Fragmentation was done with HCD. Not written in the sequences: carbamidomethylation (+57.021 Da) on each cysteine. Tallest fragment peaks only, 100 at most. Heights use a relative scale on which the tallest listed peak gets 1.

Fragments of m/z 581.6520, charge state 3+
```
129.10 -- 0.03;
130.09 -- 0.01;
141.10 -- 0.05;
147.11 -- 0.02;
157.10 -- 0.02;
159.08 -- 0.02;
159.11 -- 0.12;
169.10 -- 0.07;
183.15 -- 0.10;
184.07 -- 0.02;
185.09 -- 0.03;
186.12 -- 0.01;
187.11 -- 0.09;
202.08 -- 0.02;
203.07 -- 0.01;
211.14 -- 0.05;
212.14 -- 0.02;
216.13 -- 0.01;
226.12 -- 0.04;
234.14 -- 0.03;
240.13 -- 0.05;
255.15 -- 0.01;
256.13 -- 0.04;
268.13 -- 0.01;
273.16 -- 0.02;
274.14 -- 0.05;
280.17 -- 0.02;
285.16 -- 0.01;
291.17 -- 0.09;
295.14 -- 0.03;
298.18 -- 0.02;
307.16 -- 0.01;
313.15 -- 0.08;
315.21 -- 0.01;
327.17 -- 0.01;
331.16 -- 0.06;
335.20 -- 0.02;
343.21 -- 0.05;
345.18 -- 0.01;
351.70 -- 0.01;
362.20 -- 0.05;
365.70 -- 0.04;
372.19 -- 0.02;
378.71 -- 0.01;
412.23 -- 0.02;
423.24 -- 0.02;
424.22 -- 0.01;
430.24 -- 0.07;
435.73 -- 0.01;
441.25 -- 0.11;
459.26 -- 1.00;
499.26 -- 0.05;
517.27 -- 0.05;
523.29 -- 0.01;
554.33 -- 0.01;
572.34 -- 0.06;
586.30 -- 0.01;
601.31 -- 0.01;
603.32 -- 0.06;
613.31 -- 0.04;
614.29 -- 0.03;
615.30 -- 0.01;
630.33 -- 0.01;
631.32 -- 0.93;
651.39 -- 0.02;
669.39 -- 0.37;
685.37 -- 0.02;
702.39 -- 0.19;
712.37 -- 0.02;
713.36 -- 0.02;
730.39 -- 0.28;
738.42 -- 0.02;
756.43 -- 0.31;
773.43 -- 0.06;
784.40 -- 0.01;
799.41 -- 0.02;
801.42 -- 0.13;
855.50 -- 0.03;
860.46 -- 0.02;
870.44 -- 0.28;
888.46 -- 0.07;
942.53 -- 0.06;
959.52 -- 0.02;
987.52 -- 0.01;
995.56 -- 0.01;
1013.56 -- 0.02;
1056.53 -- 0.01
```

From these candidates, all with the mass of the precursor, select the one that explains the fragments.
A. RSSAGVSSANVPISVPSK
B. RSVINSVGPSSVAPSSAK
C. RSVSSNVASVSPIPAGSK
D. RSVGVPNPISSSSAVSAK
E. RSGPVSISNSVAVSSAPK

C, that is, RSVSSNVASVSPIPAGSK.

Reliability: near certain, 99%
Labelled peaks: 129.10 y1-18, 130.09 y1-17, 141.10 internal PA-28, 147.11 y1, 157.10 internal SP-28, 159.08 internal AS, 159.11 internal SV-28, 169.10 internal PA, 183.15 internal PI-28, 184.07 internal SN-18, 185.09 internal SP, 187.11 internal SV, 202.08 internal SN, 211.14 internal PI, 216.13 y2-18, 226.12 internal PAG, 234.14 y2, 273.16 y3-18, 274.14 y3-17, 280.17 internal SPI-18, 285.16 internal NVA, 291.17 y3, 298.18 internal SPI, 307.16 b6-18^2, 313.15 internal PAGS, 315.21 a3, 335.20 y7^2, 343.21 b3, 345.18 y4-17, 362.20 y4, 365.70 b7^2, 372.19 internal SNVA, 378.71 y8^2, 412.23 b4-18, 430.24 b4, 435.73 b9-18^2, 441.25 y5-18, 459.26 y5, 499.26 b5-18, 517.27 b5, 523.29 internal PIPAGS, 554.33 y6-18, 572.34 y6, 603.32 a6, 613.31 b6-18, 614.29 b6-17, 631.32 b6, 651.39 y7-18, 669.39 y7, 702.39 a7, 712.37 b7-18, 713.36 b7-17, 730.39 b7, 738.42 y8-18, 756.43 y8, 773.43 a8, 784.40 b8-17, 801.42 b8, 855.50 y9, 860.46 a9, 870.44 b9-18, 888.46 b9, 942.53 y10, 987.52 b10, 995.56 y11-18, 1013.56 y11